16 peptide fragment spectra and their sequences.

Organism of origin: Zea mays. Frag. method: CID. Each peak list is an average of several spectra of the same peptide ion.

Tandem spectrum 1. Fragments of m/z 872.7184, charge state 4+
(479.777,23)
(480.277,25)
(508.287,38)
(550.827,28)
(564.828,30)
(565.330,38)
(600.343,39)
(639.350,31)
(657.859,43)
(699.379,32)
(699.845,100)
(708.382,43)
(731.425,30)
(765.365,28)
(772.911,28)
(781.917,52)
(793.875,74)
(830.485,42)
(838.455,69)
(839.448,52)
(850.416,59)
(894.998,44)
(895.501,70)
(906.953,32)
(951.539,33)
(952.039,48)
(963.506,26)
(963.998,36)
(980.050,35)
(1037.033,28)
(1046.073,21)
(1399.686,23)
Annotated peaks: 479.777 b9++, 480.277 b9++ isotope, 508.287 b10++, 564.828 b11++, 565.330 b11++ isotope, 600.343 b12++, 639.350 y5, 657.859 b13++, 699.379 b14-H2O++, 699.845 y12++, 708.382 b14++, 731.425 b7, 765.365 y13++, 772.911 b15-H2O++, 781.917 b15++, 793.875 y14++, 830.485 b8, 838.455 b16++, 850.416 y15++, 894.998 b17++, 895.501 b17++ isotope, 906.953 y16++, 951.539 b18++, 952.039 b18++ isotope, 963.506 y17++, 963.998 y17++ isotope, 980.050 b19++, 1037.033 y18++
Top candidate: HRPIGIGVQGLADTFILLGMPFDSLEAHQLNK - 0.99
Order not fixed by the main ion series: H1-G7, P21-A27, H28-K32

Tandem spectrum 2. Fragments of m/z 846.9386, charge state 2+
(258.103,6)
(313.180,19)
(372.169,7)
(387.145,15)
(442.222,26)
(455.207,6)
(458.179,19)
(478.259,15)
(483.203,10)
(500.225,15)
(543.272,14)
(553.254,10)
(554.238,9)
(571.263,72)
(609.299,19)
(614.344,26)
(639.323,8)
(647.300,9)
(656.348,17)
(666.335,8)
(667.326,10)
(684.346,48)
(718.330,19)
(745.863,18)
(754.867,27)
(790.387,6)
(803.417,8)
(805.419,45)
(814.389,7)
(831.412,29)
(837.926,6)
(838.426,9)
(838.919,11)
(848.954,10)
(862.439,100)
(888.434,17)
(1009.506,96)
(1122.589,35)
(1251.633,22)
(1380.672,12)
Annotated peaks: 258.103 int QE, 313.180 b3, 372.169 int EEI, 387.145 int QEE, 442.222 b4, 458.179 int AQEE, 478.259 y4, 500.225 int QEEI, 543.272 a5, 553.254 b5-H2O, 554.238 b5-NH3, 571.263 b5, 609.299 y5, 656.348 a6, 666.335 b6-H2O, 667.326 b6-NH3, 684.346 b6, 745.863 y13-H2O++, 754.867 y13++, 790.387 y14++, 803.417 a7, 805.419 y7, 814.389 b7-NH3, 831.412 b7, 837.926 precursor-H2O++, 838.426 precursor-H2O++ isotope, 838.919 precursor-H2O++ 2nd isotope, 862.439 y8, 888.434 b8, 1009.506 y9, 1122.589 y10, 1251.633 y11, 1380.672 y12
Top candidate: IAQEEIFGPVMSLMK - 0.99
Order not fixed by the main ion series: P9-V10, S12-K15

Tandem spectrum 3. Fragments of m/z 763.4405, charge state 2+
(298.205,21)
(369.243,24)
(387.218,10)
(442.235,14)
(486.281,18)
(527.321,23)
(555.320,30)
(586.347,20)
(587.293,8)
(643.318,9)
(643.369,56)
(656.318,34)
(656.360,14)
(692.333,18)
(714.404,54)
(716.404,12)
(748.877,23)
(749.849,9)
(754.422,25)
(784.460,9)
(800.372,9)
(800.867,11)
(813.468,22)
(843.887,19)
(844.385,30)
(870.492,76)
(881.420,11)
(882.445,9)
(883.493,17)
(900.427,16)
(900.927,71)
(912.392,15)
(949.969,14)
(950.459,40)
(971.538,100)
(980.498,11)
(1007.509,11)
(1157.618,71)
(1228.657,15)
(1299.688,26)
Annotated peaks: 298.205 b3, 369.243 b4, 442.235 int LAAW, 486.281 y11++, 527.321 a5, 555.320 b5, 586.347 y6, 643.369 y7, 656.360 b6, 714.404 y8, 754.422 precursor-H2O++, 813.468 y9, 870.492 y10, 883.493 b9, 971.538 y11, 1157.618 y12, 1228.657 y13, 1299.688 y14
Top candidate: ILAAWTGVAGPTGLAK - 0.99
Order not fixed by the main ion series: P11-K16

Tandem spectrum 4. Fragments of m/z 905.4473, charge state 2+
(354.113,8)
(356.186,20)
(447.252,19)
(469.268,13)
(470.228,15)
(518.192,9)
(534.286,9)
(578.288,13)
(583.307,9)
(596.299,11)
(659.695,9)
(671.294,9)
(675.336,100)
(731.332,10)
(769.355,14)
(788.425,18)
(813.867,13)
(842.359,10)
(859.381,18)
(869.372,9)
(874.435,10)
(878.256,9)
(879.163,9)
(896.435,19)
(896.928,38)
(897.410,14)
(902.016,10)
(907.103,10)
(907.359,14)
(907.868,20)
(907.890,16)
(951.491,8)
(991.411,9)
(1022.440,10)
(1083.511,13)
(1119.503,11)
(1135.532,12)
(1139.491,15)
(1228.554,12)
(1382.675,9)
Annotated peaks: 356.186 b4, 447.252 y5, 469.268 b5, 578.288 y6, 583.307 b6, 671.294 y12++, 675.336 y7, 788.425 y8, 842.359 b8-NH3, 859.381 b8, 896.435 precursor-H2O++, 896.928 precursor-NH3++, 951.491 y9, 1022.440 b9, 1135.532 b10
Top candidate: IAGNLNM[+15.9949]EYLPMGGSVK - 0.99
Order not fixed by the main ion series: I1-N4, M7-E8, G13-K17

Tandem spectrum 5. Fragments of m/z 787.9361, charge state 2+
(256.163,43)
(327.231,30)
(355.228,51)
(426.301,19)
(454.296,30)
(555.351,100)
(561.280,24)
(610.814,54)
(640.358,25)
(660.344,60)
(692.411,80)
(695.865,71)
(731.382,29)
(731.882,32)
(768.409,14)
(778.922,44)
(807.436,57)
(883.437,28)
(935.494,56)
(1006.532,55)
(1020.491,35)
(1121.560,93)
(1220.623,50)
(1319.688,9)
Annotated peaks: 256.163 b3, 327.231 a4, 355.228 b4, 426.301 a5, 454.296 b5, 555.351 y5, 561.280 y10++, 610.814 y11++, 640.358 b7, 660.344 y12++, 692.411 y6, 695.865 y13++, 731.382 y14++, 731.882 y14++ isotope, 768.409 b8, 778.922 precursor-H2O++, 807.436 y7, 883.437 b9, 935.494 y8, 1006.532 y9, 1020.491 b10, 1121.560 y10, 1220.623 y11, 1319.688 y12
Top candidate: LAAVVDAQDHPAVLR - 0.99
Order not fixed by the main ion series: P11-R15

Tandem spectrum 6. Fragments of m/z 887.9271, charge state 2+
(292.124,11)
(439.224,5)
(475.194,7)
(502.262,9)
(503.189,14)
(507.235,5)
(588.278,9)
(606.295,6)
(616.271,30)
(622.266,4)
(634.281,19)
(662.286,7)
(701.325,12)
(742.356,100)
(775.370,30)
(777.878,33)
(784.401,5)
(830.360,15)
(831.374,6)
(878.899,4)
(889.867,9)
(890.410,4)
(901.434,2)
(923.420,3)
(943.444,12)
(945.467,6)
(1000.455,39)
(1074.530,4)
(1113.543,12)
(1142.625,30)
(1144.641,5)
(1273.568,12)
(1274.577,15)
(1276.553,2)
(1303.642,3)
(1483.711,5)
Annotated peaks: 292.124 b3, 439.224 y3, 502.262 b5, 662.286 b6, 701.325 y5, 742.356 y12++, 775.370 b7, 777.878 y13++, 830.360 y6, 831.374 y6 isotope, 878.899 precursor-H2O++, 943.444 y7, 945.467 b9, 1000.455 y8, 1074.530 b10, 1113.543 y9, 1273.568 y10, 1274.577 y10 isotope, 1483.711 y12
Top candidate: GYAPIC[+57.0215]LGLEDFYTR - 0.99
Order not fixed by the main ion series: G1-Y2, P4-I5, D11-F12, Y13-R15

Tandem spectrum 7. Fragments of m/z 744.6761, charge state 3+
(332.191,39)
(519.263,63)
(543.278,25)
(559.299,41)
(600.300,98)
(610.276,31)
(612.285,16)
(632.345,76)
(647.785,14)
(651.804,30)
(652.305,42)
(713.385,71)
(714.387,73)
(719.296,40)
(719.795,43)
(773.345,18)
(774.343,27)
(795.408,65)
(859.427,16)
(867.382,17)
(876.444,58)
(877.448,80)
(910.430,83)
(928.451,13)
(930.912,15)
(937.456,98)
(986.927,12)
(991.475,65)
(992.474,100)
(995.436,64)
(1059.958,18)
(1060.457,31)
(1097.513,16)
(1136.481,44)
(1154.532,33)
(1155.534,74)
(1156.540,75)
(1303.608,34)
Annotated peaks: 519.263 y4, 632.345 y5, 719.296 b14++, 719.795 b14++ isotope, 795.408 y6, 910.430 y7, 930.912 y17++, 986.927 y18-NH3++, 995.436 y18++, 1059.958 y19++, 1060.457 y19++ isotope, 1136.481 b12
Top candidate: LEEQAEHGGGGAWDYLC[+57.0215]LAR - 0.90
Order not fixed by the main ion series: Q4-A12, C17-R20

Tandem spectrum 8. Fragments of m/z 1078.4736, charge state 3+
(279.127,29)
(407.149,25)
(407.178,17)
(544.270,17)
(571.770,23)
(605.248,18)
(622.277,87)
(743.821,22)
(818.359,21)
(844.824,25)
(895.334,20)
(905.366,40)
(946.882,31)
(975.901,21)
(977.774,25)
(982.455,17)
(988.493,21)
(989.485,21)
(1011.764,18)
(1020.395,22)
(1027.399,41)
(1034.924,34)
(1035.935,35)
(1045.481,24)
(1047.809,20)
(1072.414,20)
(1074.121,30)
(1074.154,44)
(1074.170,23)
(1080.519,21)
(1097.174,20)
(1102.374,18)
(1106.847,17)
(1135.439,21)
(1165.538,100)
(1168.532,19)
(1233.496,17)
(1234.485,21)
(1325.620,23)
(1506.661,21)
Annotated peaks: 279.127 y2, 407.178 y3, 544.270 int PSPYV, 605.248 y5-NH3, 622.277 y5, 905.366 b8, 1020.395 b9, 1165.538 y10, 1233.496 b11, 1234.485 b11 isotope, 1506.661 b14
Top candidate: IAC[+57.0215]STEENDNVSSVSESTGTPSPYVTNQPY - 0.90
Order not fixed by the main ion series: I1-N8, N10-V11, S12-V14, S15-T20, P21-V25, T26-N27, P29-Y30

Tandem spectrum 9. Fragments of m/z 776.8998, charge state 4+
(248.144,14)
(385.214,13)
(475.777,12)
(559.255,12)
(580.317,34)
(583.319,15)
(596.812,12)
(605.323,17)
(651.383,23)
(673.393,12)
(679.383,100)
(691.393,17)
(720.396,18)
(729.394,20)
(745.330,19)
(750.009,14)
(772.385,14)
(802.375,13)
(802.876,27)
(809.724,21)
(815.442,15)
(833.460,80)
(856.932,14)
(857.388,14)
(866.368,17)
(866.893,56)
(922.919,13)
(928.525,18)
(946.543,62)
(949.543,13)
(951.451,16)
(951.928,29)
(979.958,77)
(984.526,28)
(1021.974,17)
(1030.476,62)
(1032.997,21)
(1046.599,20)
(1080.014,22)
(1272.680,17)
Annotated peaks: 559.255 y9++, 580.317 b5, 651.383 a6, 679.383 b6, 745.330 y12++, 772.385 precursor-H2O++++, 815.442 b8-H2O, 833.460 b8, 857.388 y14-H2O++, 922.919 y15++, 928.525 b9-H2O, 946.543 b9, 951.451 y16++, 979.958 y17++, 1021.974 y18-NH3++, 1030.476 y18++, 1080.014 y19++
Top candidate: HPVVFVPGIVTGGLELWEGHQC[+57.0215]AEGLFR - 0.90
Order not fixed by the main ion series: H1-F5, P7-G8, L14-L16, W17-G19, H20-R28

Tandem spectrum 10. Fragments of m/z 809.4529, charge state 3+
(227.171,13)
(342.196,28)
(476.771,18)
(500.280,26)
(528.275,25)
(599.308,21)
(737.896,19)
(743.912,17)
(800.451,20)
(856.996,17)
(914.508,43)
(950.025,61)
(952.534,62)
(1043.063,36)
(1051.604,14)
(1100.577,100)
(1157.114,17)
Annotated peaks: 227.171 b2, 342.196 b3, 476.771 y10++, 500.280 a4, 528.275 b4, 599.308 b5, 737.896 b13++, 743.912 y15++, 800.451 y16++, 856.996 y17++, 914.508 y18++, 950.025 y19++, 952.534 y10, 1043.063 y20++, 1051.604 y11, 1100.577 y21++, 1157.114 y22++
Top candidate: ILDWADIINAHIVPGPGIVDGLK - 0.90
Order not fixed by the main ion series: N9-I12, P14-K23

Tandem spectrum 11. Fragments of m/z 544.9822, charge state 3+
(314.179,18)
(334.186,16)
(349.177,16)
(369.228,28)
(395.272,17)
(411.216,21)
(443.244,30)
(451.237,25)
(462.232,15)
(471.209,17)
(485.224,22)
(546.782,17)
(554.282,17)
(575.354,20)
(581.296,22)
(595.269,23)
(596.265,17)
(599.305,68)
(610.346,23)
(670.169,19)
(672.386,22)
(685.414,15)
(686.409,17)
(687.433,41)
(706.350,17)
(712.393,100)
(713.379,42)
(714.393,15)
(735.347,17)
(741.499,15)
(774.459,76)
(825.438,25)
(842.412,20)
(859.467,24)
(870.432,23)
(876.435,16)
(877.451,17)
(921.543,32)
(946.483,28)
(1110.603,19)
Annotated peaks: 443.244 y4-H2O, 471.209 int PTGSGA, 581.296 b7-H2O, 599.305 b7, 687.433 y6, 712.393 b8, 774.459 y7, 842.412 b9-NH3, 859.467 b9, 921.543 y8, 946.483 b10
Top candidate: KPTGSGAIFSLLLSNK - 0.90
Order not fixed by the main ion series: K1-A7, L11-K16

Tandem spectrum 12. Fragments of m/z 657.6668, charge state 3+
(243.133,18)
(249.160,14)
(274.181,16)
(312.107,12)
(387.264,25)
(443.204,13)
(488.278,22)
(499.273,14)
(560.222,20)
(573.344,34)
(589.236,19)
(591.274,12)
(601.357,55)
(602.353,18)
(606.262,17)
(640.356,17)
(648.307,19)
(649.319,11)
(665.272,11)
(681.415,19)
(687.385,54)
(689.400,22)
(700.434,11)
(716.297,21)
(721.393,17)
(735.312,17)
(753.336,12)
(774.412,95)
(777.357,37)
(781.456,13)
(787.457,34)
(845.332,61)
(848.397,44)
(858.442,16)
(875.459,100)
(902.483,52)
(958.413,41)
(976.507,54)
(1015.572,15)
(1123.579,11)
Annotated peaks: 243.133 b2, 274.181 y2, 387.264 y3, 443.204 int LEEA, 573.344 y4, 648.307 b5, 649.319 b5 isotope, 687.385 y5, 774.412 y6, 777.357 b6, 848.397 b7, 858.442 y7-NH3, 875.459 y7, 976.507 y8, 1123.579 y9
Top candidate: LEYLEEAFTTSNWIVR - 0.99
Order not fixed by the main ion series: L1-E2, Y3-E5, V15-R16

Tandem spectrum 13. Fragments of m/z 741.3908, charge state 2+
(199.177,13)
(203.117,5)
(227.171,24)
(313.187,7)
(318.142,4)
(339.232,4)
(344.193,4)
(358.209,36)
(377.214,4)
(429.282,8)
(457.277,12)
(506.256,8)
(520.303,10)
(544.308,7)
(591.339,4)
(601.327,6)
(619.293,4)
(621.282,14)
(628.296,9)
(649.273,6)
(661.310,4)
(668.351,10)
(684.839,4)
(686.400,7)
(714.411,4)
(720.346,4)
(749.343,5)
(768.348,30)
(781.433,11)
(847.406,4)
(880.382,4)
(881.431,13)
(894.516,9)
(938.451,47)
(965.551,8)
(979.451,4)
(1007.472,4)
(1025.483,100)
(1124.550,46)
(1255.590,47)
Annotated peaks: 199.177 a2, 227.171 b2, 318.142 int MVS, 344.193 int IMV, 358.209 b3, 377.214 y3, 429.282 a4, 457.277 b4, 506.256 y4, 544.308 b5, 601.327 b6, 619.293 y11-H2O++, 621.282 y5, 628.296 y11++, 684.839 y12++, 714.411 b7, 768.348 y6, 881.431 y7, 938.451 y8, 1007.472 y9-H2O, 1025.483 y9, 1124.550 y10, 1255.590 y11
Top candidate: IIMVSGLFDEVMK - 0.99
Order not fixed by the main ion series: V11-K13

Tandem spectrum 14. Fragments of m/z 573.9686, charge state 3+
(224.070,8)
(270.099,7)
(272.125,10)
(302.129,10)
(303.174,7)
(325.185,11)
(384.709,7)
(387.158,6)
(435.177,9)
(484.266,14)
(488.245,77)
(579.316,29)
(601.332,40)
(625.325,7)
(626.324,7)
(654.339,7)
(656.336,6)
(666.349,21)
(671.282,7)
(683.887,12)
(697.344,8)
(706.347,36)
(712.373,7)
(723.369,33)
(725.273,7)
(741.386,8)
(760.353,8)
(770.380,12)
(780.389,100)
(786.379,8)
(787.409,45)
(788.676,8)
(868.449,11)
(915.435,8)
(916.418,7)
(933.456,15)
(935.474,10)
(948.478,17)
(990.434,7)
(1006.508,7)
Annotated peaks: 272.125 b3, 303.174 y2, 484.266 b5, 579.316 y4, 666.349 y5, 706.347 y6-NH3, 712.373 b7, 723.369 y6, 780.389 y7
Top candidate: GVDVILDN[+0.9840]IGGSYLQR - 0.99
Order not fixed by the main ion series: G1-D3, V4-I5, L6-D7, N8-I9, Y13-L14, Q15-R16

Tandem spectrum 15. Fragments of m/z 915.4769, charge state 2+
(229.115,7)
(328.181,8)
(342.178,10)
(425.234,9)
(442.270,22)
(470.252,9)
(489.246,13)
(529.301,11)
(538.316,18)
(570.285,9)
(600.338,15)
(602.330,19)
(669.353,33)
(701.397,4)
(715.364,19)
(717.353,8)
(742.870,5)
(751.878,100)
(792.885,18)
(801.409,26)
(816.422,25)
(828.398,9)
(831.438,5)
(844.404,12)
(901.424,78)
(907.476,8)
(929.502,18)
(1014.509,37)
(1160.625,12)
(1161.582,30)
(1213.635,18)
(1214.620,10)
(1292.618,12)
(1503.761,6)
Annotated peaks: 229.115 b2, 328.181 b3, 342.178 int PLM, 425.234 b4, 442.270 y4, 489.246 int PLMF, 529.301 y5, 538.316 b5, 600.338 y6, 602.330 int PLMFI, 669.353 b6, 715.364 y7, 742.870 y14-H2O++, 751.878 y14++, 801.409 y15++, 816.422 b7, 844.404 y8, 901.424 y9, 929.502 b8, 1014.509 y10, 1161.582 y11, 1292.618 y12
Top candidate: IDVPLMFIGEDASPGLR - 0.99
Order not fixed by the main ion series: I1-D2, P14-R17

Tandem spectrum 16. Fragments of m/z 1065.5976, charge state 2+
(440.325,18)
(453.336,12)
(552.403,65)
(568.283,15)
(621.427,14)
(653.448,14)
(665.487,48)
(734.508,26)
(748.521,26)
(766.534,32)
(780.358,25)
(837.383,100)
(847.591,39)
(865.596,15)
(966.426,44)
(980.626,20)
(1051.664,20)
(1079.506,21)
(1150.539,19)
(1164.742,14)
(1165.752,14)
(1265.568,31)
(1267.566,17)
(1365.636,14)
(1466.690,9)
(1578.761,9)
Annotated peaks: 552.403 b5, 568.283 y4, 665.487 b6, 748.521 b7-H2O, 766.534 b7, 780.358 y6, 837.383 y7, 847.591 b8-H2O, 865.596 b8, 966.426 y8, 980.626 b9, 1051.664 b10, 1079.506 y9, 1150.539 y10, 1164.742 b11, 1165.752 b11 isotope, 1265.568 y11, 1578.761 y14
Top candidate: IIVLLLTVDALEGPDYMVR - 0.99
Order not fixed by the main ion series: I1-L5, P14-D15, Y16-R19